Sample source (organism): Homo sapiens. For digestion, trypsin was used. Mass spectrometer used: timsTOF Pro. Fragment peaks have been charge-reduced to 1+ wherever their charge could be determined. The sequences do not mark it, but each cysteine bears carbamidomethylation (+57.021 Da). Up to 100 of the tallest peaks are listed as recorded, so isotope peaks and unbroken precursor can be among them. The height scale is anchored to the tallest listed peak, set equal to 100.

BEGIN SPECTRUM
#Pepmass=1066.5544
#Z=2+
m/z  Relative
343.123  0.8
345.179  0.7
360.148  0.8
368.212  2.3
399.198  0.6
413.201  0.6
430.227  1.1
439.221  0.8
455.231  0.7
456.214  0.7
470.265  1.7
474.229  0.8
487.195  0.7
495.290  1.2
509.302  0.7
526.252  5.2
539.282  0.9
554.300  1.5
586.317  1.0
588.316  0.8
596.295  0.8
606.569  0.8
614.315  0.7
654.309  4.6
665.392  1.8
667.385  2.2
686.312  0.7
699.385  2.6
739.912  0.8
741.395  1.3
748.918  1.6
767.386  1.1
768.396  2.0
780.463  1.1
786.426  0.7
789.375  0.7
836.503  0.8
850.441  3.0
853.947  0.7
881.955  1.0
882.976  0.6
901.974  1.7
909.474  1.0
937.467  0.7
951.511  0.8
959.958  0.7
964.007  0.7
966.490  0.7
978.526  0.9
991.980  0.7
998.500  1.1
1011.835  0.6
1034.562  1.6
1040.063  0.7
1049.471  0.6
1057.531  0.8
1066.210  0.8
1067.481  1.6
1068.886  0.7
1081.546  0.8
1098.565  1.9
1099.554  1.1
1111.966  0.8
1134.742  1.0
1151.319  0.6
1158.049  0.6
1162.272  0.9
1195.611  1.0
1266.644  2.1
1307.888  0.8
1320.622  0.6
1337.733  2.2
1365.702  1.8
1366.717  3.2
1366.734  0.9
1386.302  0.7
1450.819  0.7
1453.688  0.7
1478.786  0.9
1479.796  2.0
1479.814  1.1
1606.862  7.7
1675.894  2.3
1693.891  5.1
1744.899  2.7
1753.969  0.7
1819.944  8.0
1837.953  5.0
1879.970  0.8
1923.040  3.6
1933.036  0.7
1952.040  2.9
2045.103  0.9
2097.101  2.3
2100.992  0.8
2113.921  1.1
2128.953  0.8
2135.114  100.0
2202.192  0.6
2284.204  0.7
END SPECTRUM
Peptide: unassigned